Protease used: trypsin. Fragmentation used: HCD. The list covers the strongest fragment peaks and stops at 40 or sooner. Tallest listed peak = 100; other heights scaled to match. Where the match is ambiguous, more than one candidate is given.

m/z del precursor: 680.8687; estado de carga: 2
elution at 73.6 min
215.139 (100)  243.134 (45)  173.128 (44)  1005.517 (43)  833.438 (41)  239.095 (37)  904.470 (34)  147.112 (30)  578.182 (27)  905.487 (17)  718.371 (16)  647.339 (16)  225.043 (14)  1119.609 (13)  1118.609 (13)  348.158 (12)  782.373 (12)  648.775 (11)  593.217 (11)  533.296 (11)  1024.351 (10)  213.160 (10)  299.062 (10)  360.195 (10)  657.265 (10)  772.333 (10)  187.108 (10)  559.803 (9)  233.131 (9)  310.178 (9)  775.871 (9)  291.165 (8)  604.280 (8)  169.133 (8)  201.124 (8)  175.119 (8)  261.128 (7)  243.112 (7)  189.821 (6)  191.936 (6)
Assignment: EILTAK[Carboxymethyl]NLESGK, 0.75; something unlisted, 0.25
Observed mass: 1359.723 Da
Marked peaks:
147.112: y1
187.108: y2-17
215.139: a2
243.134: b2
291.165: y3
533.296: y5
559.803: y10^2+
647.339: y6
833.438: y7
904.470: y8
1005.517: y9
1118.609: y10
1119.609: y10 iso1